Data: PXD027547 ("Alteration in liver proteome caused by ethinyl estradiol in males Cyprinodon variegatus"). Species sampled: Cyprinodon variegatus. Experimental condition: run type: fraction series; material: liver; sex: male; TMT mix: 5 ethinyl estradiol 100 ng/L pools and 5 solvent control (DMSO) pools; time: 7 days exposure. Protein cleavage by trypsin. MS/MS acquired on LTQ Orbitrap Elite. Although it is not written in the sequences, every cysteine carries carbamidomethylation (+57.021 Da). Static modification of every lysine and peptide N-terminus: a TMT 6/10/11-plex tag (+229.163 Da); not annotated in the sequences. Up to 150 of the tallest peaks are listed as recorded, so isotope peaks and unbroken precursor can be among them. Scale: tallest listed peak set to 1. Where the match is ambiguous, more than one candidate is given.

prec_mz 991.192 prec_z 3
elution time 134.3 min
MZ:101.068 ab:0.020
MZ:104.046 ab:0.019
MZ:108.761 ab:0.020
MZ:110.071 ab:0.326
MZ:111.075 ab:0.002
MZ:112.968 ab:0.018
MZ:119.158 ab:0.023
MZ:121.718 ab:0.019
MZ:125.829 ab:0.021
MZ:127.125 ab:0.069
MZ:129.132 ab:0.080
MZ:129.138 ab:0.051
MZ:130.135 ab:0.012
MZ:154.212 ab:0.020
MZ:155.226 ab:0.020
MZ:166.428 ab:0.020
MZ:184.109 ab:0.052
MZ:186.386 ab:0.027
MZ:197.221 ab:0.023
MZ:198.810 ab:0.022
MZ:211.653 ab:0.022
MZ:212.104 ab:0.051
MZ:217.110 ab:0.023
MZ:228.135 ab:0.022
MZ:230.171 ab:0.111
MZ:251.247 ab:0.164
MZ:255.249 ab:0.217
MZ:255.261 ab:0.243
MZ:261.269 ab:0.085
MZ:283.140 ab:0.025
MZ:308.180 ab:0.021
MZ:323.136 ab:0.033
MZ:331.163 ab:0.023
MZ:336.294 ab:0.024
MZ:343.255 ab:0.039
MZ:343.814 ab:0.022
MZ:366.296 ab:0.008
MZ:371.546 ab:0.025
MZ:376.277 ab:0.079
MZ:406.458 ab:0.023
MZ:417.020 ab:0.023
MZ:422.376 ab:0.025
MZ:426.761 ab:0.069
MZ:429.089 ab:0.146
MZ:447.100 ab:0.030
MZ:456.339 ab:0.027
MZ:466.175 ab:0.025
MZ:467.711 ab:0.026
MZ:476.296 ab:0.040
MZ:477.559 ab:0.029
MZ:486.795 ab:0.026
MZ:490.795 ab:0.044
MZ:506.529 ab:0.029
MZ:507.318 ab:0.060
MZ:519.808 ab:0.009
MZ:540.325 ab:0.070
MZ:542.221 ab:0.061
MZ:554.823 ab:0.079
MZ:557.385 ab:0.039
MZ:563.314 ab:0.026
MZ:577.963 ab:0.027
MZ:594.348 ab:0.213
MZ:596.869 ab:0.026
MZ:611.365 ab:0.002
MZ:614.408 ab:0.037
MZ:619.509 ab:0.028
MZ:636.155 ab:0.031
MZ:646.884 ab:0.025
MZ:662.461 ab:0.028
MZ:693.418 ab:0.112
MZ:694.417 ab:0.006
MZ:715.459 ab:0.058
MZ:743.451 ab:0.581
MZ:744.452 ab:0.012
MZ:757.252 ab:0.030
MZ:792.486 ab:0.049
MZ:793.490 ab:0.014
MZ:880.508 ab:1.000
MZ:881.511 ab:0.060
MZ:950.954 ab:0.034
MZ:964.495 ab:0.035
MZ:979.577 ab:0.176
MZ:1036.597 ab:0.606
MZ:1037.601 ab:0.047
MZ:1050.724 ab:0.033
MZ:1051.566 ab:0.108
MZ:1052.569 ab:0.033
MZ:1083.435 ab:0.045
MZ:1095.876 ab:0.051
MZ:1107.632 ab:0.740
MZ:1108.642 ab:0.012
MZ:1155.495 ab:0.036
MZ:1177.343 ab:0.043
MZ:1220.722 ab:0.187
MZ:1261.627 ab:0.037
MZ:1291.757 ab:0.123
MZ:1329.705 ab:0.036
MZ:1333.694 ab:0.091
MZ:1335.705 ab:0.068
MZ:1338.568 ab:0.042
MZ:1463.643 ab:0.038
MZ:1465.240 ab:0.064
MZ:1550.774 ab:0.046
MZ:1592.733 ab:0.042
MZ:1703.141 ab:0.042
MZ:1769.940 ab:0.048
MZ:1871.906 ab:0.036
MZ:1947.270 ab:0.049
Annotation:
376.28 y_1
507.32 y_2
594.35 y_3
693.42 y_4
792.49 y_5
1051.57 y_8
1333.69 y_11
343.26 b_1
456.34 b_2
557.39 b_3
614.41 b_4
743.45 b_5
880.51 b_6
979.58 b_7
1036.60 b_8
1107.63 b_9
1220.72 b_10
1291.76 b_11
715.46 a_5
184.11 internal PN-CO
212.10 internal PN
228.14 internal VGA
283.14 internal PNA
542.22 internal PNAGSD
110.07 immonium H
230.17 tag ion
127.13 reporter
129.13 reporter
129.14 reporter
130.14 reporter
111.08 immonium H iso1
694.42 y_4 iso1
744.45 b_5 iso1
793.49 y_5 iso1
881.51 b_6 iso1
1037.60 b_8 iso1
1052.57 y_8 iso1
1108.64 b_9 iso1
Call: LLTGEHVGALAMSEPNAGSDVVSMK
P(correct): 99%
Calculated monoisotopic mass: 2970.5560 Da | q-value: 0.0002 | Protein match: Isovaleryl-CoA dehydrogenase, mitochondrial (A0A3Q2E138) | Residues: 157-181 | Taxon: Cyprinodon variegatus | Residues whose order the peaks leave open: M12-E14, P15-A17, G18-D20